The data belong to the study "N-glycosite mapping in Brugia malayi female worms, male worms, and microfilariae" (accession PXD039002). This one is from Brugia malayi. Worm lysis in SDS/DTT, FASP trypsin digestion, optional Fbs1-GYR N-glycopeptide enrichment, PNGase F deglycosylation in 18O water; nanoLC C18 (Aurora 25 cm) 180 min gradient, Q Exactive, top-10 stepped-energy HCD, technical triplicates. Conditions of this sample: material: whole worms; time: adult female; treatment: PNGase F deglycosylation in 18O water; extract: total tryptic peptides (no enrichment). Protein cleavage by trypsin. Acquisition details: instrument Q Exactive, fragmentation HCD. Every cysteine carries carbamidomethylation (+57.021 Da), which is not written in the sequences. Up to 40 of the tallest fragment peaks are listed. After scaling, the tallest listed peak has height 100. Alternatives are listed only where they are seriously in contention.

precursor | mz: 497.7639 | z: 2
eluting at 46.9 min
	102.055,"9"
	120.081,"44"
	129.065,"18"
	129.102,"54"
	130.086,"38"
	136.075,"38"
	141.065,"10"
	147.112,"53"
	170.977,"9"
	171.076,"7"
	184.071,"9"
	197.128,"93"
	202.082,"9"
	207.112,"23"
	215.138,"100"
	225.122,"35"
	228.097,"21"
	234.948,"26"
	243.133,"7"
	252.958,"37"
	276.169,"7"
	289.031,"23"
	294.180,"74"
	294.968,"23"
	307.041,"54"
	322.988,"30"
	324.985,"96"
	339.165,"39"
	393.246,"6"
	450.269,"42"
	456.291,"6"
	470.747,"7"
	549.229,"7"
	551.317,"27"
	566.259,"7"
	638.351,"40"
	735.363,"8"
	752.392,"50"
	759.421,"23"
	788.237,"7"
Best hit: ELNSTGVFK
P(correct): 99%
Theoretical neutral mass: 993.5131 Da
Error: +0.1 ppm
Intensity explained: 54%
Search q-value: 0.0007
Protein's organism: Brugia malayi
Precursor neutral mass: 993.513 Da
Order not shown by the fragments: E1-L2
Annotation:
	102.055,"9" a1
	120.081,"44" immonium F
	129.065,"18" ?
	129.102,"54" y1-H2O
	130.086,"38" y1-NH3
	136.075,"38" ?
	141.065,"10" ?
	147.112,"53" y1
	170.977,"9" ?
	171.076,"7" ?
	184.071,"9" int(NS-H2O)
	197.128,"93" ?
	202.082,"9" int(NS)
	207.112,"23" ?
	215.138,"100" a2
	225.122,"35" b2-H2O
	228.097,"21" ?
	234.948,"26" ?
	243.133,"7" b2
	252.958,"37" ?
	276.169,"7" y2-H2O
	289.031,"23" ?
	294.180,"74" y2
	294.968,"23" ?
	307.041,"54" ?
	322.988,"30" ?
	324.985,"96" ?
	339.165,"39" b3-H2O
	393.246,"6" y3
	450.269,"42" y4
	456.291,"6" ?
	470.747,"7" ?
	549.229,"7" ?
	551.317,"27" y5
	566.259,"7" ?
	638.351,"40" y6
	735.363,"8" y7-NH3
	752.392,"50" y7
	759.421,"23" ?
	788.237,"7" ?